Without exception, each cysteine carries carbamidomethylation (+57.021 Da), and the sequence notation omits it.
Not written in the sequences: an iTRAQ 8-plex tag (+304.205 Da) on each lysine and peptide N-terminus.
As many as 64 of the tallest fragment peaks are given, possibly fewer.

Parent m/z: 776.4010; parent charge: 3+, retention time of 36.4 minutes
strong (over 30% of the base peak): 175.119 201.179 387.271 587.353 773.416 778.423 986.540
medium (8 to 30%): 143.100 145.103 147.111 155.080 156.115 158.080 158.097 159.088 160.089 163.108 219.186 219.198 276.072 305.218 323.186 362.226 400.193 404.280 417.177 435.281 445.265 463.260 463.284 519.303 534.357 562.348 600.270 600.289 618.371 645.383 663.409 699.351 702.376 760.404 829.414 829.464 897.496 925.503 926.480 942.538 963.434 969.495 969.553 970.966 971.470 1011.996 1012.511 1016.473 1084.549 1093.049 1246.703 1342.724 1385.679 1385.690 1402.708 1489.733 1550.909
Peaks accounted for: 175.119 y1, 387.271 y3, 587.353 y5, 702.376 y6, 773.416 y7, 986.540 y9, 1402.708 y13, 463.284 b2, 562.348 b3, 663.409 b4, 778.423 b5, 925.503 b6, 970.966 b16(2+), 969.495 y9-17, 1084.549 y10-17, 1385.679 y13-17, 445.265 b2-18, 645.383 b4-18, 760.404 b5-18, 1011.996 b17-17(2+), 435.281 a2, 534.357 a3, 897.496 a6, 155.080 int(PG), 400.193 int(DGRA), 417.177 int(DFPG), 971.470 b16(2+) isotope
Proposed peptide: GTVTDFPGFDGRADAEVLR - 99%
Chemical formula: C95[13C]7H159N28[15N]O33; Theoretical neutral mass: 2326.1860 Da; Mass error: -2.1 ppm; Share of listed intensity explained: 52%; Bonds covered: 11 of 18; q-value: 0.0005; Protein match: Annexin A5 (Anxa5, P48036); Protein's organism: Mus musculus; Stretches of unproven order: G1-T2, P7-D10, G11-R12, A15-E16, V17-L18

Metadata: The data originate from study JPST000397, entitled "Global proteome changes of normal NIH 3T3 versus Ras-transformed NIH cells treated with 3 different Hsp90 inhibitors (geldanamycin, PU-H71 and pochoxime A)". The analysed material came from Mus musculus. The sample: material: cultured fibroblast cells; time: 24 h treatment; medium: DMEM with 10% fetal bovine serum; mixed in run: normal NIH-3T3 and Ras-transformed NIH-3T3 cells treated with vehicle (DMSO), geldanamycin, PU-H71 or pochoxime A. Cleaved with trypsin. The peptides were measured on TripleTOF 5600.